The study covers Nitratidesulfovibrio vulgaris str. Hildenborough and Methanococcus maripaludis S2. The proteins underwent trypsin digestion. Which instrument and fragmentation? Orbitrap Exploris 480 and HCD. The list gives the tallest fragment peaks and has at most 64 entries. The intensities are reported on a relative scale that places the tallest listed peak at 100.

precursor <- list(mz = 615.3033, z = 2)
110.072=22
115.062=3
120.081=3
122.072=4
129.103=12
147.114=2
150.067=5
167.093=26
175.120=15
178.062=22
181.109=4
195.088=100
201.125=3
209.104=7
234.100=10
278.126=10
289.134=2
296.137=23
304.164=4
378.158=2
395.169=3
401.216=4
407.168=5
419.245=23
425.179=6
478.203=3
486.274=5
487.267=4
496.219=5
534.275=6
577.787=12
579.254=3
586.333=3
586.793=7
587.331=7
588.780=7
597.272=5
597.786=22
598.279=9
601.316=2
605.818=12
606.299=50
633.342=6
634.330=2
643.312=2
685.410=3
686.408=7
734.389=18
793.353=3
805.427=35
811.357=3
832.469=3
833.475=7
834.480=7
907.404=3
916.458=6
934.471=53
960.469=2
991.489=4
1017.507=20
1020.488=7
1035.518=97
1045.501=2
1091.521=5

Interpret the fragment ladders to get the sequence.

Precursor m/z 615.3033, charge 2+, neutral mass 1228.592 Da.

y ions read from the C-terminal end; the starting point is water plus a proton (19.018):
y1 175.120: +156.102 = R
y3 419.245: +244.125 = possibly F + P, or L/I + M (order not shown)
y4 534.275: +115.030 = D
y5 633.342: +99.067 = V
y6 734.389: +101.047 = T
y7 805.427: +71.038 = A
y8 934.471: +129.044 = E
y9 1035.518: +101.047 = T
From the last y ion to the whole peptide (MH+): 194.08 = possibly G + H (order not shown)

b series from the N-terminal end, starting value H+ (1.007):
b2 195.088: +194.081 = possibly G + H (order not shown)
b3 296.137: +101.049 = T
b4 425.179: +129.042 = E
b5 496.219: +71.040 = A
b? 811.357: +315.138 = possibly E + W (order not shown)
Delta mass, final b ion to full peptide (MH+ minus water): 400.23 = an unassigned stretch

What the steps support is <194.081>TEATVD<244.125>R; they leave the rest open.

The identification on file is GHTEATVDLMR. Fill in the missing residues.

GH weighs 194.080, for the gap of 194.081.
LM weighs 244.125, for the gap of 244.125.
Whole peptide: calculated 1228.587 Da, measured 1228.592.

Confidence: very high
Fragment ions:
b2	195.09
y9	1035.52
y8	934.47
prec-H2O(2+)	606.30
y7	805.43
a2	167.09
y3	419.25
b3	296.14
immonium H	110.07
y9-H2O	1017.51
y6	734.39
y1	175.12
y10-H2O(2+)	577.79
b3-H2O	278.13
y10(2+)	586.79
y5	633.34
b4	425.18
y8-H2O	916.46
y4	534.28
b4-H2O	407.17
b5	496.22
b5-H2O	478.20
b8-H2O	793.35
b6-H2O	579.25
b8	811.36
internal-TV	201.13
y2-NH3	289.13
Likely also present: EGAHFVVGTPGR, charge 2, m/z 613.82; its peaks: b4 395.17, y5 487.27, y6 586.33, y8 832.47